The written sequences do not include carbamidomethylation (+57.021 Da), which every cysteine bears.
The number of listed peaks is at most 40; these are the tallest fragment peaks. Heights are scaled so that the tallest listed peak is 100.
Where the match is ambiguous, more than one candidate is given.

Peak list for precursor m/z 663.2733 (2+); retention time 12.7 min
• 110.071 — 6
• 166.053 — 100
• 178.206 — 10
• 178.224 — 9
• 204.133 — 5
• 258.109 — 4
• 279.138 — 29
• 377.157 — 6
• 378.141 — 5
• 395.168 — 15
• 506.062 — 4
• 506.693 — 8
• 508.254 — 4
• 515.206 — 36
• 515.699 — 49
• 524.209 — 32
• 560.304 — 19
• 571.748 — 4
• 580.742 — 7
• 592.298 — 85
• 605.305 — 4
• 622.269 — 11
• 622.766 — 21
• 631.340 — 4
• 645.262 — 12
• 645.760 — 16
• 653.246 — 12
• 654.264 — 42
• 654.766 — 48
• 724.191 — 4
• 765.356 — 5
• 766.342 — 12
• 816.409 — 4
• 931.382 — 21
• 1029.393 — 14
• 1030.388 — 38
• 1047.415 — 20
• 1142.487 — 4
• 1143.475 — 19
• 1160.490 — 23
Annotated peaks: 166.053 [y1]; 515.699 [b9-NH3++]; 654.766 [parent-NH3++]; 654.264 [parent-H2O++]; 1030.388 [b9-NH3]; 515.206 [b9-H2O++]; 524.209 [b9++]; 279.138 [y2]; 1160.490 [b10]; 931.382 [y8]; 1047.415 [b9]; 1143.475 [b10-NH3]; 395.168 [b3]; 1029.393 [b9-H2O]; 653.246 [PHTDSD internal]; 377.157 [b3-H2O]; 110.071 [imm. H]; 378.141 [b3-NH3]; 1142.487 [b10-H2O]; 258.109 [b2]; 571.748 [b10-H2O++]
Suggested sequence: QEHPHTDSDLM[+15.9949]
Match confidence: 0.75
Lower-ranked matches: none close

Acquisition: Recorded for this sample: run type: standard; material: synthetic tryptic peptide pool. Peptides were fragmented with HCD and the spectra were recorded on Orbitrap Fusion ETD. Origin: chemical peptide synthesis.